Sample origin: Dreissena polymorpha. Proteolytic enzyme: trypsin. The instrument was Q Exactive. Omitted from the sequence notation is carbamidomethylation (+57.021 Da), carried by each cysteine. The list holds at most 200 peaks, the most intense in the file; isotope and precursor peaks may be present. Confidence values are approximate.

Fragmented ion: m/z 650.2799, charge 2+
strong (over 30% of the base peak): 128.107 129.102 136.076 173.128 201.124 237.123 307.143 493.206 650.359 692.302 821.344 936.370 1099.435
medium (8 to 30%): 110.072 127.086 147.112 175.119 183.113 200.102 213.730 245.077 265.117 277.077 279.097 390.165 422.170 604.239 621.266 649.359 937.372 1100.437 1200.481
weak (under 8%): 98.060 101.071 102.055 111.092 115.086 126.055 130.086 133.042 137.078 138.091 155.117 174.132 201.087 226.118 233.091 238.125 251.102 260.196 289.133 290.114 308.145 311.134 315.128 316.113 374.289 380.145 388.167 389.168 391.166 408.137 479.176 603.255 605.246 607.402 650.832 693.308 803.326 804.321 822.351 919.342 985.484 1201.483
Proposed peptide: VTYDEAQADCK - 0.99
Modifications: only the fixed ones | Elemental formula: C53H82N14O22S | Calculated monoisotopic mass: 1298.5449 Da | Matched intensity: 76% | Cleavages seen: 10 of 10 | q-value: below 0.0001 | Protein's organism: Dreissena polymorpha | Measured neutral mass: 1298.545 Da
Fragment assignments:
ion	m/z
y1	147.11
y2	307.14
y3	422.17
y4	493.21
y5	621.27
y5^2	311.13
y6	692.30
y7	821.34
y8	936.37
y9	1099.44
y10	1200.48
b2	201.12
y1-H2O	129.10
y1-NH3	130.09
y2-H2O	289.13
y2-NH3	290.11
y5-H2O	603.26
y5-NH3	604.24
y7-H2O	803.33
y8-NH3	919.34
b2-H2O	183.11
a2	173.13
AQ internal	200.10
EA internal	201.09
TY-CO internal	237.12
DE internal	245.08
YD-CO internal	251.10
TY internal	265.12
YD internal	279.10
QAD internal	315.13
DEA internal	316.11
TYD internal	380.15
YDE internal	408.14
YDEA internal	479.18
imm Q	101.07
imm E	102.06
imm C(cam)	133.04
imm Y	136.08
imm Y M+1	137.08
a2 M+1	174.13
TY-CO internal M+1	238.13
y2 M+1	308.15
y5-NH3 M+1	605.25
y6 M+1	693.31
y7 M+1	822.35
y8 M+1	937.37
y9 M+1	1100.44
y10 M+1	1201.48